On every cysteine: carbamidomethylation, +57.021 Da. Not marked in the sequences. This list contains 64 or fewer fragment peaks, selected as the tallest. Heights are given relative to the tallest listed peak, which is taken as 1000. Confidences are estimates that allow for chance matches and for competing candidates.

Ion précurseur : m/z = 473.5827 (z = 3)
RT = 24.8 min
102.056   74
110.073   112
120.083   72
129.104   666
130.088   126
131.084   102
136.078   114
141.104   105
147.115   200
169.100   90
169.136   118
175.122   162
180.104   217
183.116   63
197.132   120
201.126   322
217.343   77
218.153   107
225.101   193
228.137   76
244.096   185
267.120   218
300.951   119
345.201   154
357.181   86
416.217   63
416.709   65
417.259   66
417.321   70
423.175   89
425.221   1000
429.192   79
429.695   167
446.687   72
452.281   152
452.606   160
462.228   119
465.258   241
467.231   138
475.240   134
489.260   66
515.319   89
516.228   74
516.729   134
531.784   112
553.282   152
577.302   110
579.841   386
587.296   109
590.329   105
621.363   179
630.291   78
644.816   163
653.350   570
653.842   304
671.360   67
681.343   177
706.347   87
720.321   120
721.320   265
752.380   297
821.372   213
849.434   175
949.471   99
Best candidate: INELKN[Deamidated]ESQNTK
Confidence: 0.90
Molecular formula: C58H99N17O24 | Calculated monoisotopic mass: 1417.7049 Da | Intensity explained: 21% | Backbone bonds with an ion: 7 of 11 | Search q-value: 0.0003 | Protein match: Peptidoglycan DD-metalloendopeptidase family protein (RAK27_03145, A0AAW9JQR9) | Residues: 41-52 | Taxon: Carnobacterium maltaromaticum | Observed mass: 1417.726 Da
Assignments:
| m/z | ion |
|---|---|
| 147.12 | y1 +K |
| 577.30 | y5 |
| 706.35 | y6 +E |
| 821.37 | y7 +N[Deamidated] |
| 949.47 | y8 +K |
| 475.24 | y8^2 |
| 531.78 | y9^2 +L |
| 228.14 | b2 +IN |
| 357.18 | b3 +E |
| 129.10 | y1-H2O |
| 130.09 | y1-NH3 |
| 587.30 | y10-H2O^2 |
| 644.82 | y11-NH3^2 |
| 102.06 | immonium E |

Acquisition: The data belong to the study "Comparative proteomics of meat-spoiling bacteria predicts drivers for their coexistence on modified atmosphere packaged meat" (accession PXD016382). Sample details: material: bacterial cells; medium: meat simulation medium; time: exponential growth phase. The digest was prepared with trypsin. Tandem mass spectra were obtained on Q Exactive HF-X by means of HCD fragmentation.